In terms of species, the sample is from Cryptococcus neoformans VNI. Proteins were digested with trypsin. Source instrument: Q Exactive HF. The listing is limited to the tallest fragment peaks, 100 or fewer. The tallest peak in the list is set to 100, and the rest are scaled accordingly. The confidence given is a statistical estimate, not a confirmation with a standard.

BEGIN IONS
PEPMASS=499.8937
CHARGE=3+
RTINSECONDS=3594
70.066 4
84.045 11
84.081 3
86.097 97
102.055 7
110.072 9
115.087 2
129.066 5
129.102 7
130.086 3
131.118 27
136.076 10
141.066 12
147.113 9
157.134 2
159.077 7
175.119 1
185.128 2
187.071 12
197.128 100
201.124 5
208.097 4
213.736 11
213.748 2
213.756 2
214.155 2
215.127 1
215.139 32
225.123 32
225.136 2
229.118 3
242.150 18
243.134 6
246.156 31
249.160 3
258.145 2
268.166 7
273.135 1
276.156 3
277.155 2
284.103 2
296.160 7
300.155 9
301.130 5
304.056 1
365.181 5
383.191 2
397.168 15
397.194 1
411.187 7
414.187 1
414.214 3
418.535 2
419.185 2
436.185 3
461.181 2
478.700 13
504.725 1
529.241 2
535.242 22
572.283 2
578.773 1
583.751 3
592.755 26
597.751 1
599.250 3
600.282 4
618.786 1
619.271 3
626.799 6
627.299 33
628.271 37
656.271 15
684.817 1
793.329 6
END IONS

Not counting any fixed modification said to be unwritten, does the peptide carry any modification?
Yes. On the peptide: carbamidomethylation on C10.

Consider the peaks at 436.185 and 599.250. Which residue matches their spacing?
A gap of 163.065 fits tyrosine (Y), residue mass 163.063.

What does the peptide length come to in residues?
It contains 12 residues.

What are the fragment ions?
y1 (147.11), y2 (276.16), y3 (436.19), y4 (599.25), y5 (656.27), y6 (793.33), y6^2 (397.17), y7^2 (478.70), y8^2 (535.24), y9^2 (592.76), y10^2 (628.27), y10^3 (419.19), y11^2 (684.82), b2 (243.13), y1-18 (129.10), y1-17 (130.09), y2-18 (258.15), y9-18^2 (583.75), y10-18^2 (619.27), b2-18 (225.12), b3-18 (296.16), b4-18 (411.19), a1 (102.06), a2 (215.14), int. LA-28 (157.13), int. AD-28 (159.08), int. LA (185.13), int. AD (187.07), int. DL-28 (201.12), int. DL (229.12), int. LY-28 (249.16), int. YH-28 (273.14), int. LY (277.16), int. LAD (300.16), int. YH (301.13), int. LYH (414.21), int. DLYH (529.24), Imm-E-18 (84.05), Imm-K-17 (84.08), Imm-L/I (86.10), Imm-H (110.07), Imm-Y (136.08)

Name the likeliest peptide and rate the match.
ELADLYHGYC[Carbamidomethyl]EK (secure)